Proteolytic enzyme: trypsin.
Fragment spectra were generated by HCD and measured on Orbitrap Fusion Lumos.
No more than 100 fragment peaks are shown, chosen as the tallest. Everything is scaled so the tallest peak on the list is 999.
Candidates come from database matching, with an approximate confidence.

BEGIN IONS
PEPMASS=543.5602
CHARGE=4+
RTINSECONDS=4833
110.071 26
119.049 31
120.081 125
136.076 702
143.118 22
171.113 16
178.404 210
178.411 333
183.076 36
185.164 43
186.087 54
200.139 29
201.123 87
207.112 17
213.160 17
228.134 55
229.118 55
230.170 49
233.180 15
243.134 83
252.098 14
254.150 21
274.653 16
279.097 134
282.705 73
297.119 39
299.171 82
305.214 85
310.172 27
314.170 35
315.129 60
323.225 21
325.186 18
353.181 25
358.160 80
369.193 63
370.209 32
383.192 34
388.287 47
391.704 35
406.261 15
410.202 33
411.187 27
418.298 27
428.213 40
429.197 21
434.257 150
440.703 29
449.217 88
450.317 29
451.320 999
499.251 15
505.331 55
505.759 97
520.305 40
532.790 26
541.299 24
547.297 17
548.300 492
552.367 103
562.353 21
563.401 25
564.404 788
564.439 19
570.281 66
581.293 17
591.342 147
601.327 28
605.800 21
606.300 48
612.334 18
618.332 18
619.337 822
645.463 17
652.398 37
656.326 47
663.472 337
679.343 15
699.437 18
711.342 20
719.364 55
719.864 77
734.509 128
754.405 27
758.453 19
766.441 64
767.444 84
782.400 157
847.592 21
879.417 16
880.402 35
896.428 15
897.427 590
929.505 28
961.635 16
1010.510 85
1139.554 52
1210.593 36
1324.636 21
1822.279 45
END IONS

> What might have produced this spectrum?
(+304.21)-ENAYDLEANLAVLK(+304.21)
Estimated probability: 99%
Not ruled out: none found

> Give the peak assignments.
136.076,imm Y
143.118,int AV-CO
171.113,int AV
185.164,int VL-CO
186.087,int NA
200.139,int NL-CO
201.123,int DL-CO
213.160,int VL
228.134,int NL
229.118,int DL
243.134,int LE
279.097,int YD
282.705,y2++
297.119,int EAN-H2O
299.171,int ANL
305.214,whole tag
314.170,int LEA
315.129,int EAN
358.160,int DLE
370.209,int ANLA
406.261,a1
428.213,int LEAN
429.197,int DLEA
434.257,b1
451.320,y1
520.305,a2
548.300,b2
564.404,y2
591.342,a3
601.327,b3-H2O
619.337,b3
645.463,y3-H2O
663.472,y3
734.509,y4
754.405,a4
782.400,b4
847.592,y5
879.417,b5-H2O
880.402,b5-NH3
897.427,b5
961.635,y6
1010.510,b6
1139.554,b7
1210.593,b8
1324.636,b9

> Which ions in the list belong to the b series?
b1, b2, b3, b4, b5, b6, b7, b8 and b9.

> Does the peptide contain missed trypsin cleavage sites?
There are none.

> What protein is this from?
Eukaryotic translation initiation factor 3 subunit K (EIF3K, Q9UBQ5), residues 39 to 52.